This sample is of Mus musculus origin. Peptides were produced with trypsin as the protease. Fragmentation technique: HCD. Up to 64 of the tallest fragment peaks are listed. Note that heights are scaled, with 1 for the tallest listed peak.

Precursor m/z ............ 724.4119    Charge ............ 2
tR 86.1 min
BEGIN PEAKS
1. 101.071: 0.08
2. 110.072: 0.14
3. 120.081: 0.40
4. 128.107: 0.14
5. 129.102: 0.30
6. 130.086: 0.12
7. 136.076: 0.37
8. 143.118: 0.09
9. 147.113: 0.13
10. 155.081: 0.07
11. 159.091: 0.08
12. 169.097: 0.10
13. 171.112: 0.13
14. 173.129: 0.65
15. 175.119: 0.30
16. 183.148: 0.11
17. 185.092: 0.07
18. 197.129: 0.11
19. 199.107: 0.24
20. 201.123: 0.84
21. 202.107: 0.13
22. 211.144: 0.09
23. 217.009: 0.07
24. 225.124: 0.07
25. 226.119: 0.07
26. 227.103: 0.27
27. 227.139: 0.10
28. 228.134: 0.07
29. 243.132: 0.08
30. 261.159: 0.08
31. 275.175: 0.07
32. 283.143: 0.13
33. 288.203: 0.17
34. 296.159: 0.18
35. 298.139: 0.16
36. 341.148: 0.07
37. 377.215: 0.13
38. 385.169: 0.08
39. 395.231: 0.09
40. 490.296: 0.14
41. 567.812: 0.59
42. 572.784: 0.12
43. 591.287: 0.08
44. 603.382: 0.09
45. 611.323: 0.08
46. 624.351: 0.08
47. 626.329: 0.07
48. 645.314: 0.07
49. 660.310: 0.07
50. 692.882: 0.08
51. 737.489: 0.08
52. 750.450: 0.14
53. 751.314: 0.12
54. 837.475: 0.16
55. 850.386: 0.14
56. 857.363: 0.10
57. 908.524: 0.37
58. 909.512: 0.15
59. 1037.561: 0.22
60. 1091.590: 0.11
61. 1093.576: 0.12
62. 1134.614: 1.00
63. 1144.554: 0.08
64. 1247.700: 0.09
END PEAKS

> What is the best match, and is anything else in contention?
SILPEASFLLTTR [almost certain]

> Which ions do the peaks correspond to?
120.081 imm(F) | 173.129 a2 | 175.119 y1 | 183.148 int LP-CO | 199.107 int PE-CO | 201.123 b2 | 211.144 int LP | 227.103 int PE | 261.159 int FL | 298.139 int PEA | 377.215 y3 | 385.169 int PEAS | 490.296 y4 | 567.812 y10²⁺ | 603.382 y5 | 624.351 y11²⁺ | 750.450 y6 | 837.475 y7 | 908.524 y8 | 1037.561 y9 | 1134.614 y10 | 1247.700 y11

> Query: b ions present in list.
b2.

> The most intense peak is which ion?
The ion at m/z 1134.614 is y10, corresponding to the last 10 residues (PEASFLLTTR), charge 1+.